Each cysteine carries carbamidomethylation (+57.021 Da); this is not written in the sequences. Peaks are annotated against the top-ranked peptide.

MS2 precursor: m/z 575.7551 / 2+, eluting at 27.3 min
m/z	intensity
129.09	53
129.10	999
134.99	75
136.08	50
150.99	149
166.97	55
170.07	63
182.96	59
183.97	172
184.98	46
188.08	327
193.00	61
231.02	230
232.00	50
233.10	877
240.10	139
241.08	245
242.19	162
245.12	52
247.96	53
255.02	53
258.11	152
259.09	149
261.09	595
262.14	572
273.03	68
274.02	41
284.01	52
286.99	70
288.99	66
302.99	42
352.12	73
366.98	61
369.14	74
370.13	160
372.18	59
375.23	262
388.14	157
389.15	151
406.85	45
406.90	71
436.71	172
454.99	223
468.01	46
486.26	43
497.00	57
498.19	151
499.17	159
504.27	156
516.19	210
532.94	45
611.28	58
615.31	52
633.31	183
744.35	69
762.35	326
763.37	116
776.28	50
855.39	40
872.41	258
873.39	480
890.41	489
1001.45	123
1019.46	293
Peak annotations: 262.14 [y2 +KD], 375.23 [y3 +L], 504.27 [y4 +E], 633.31 [y5 +E], 762.35 [y6 +E], 890.41 [y7 +Q], 1019.46 [y8 +E], 261.09 [b2 +ME], 389.15 [b3 +Q], 776.28 [b6 +EEE], 245.12 [y2-NH3], 486.26 [y4-H2O], 615.31 [y5-H2O], 744.35 [y6-H2O], 872.41 [y7-H2O], 873.39 [y7-NH3], 436.71 [y7-H2O++], 1001.45 [y8-H2O], 233.10 [a2], 240.10 [EQ-H2O internal], 241.08 [EE-H2O internal], 242.19 [LK internal], 258.11 [EQ internal], 259.09 [EE internal], 370.13 [EEE-H2O internal], 372.18 [EEL internal], 388.14 [EEE internal], 516.19 [EQEE internal]
Candidate: MEQEEELKD - firm
PTMs: none; Chemical formula: C46H75N11O21S; Calculated monoisotopic mass: 1149.4860 Da; Precursor error: +8.4 ppm; Intensity explained: 62%; Backbone bonds with an ion: 7 of 8; From protein: Cilia- and flagella-associated protein 45 (CFAP45, Q9UL16); Residues the ladder does not order: K8-D9

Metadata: The sample was obtained from Homo sapiens. Fragmented by HCD.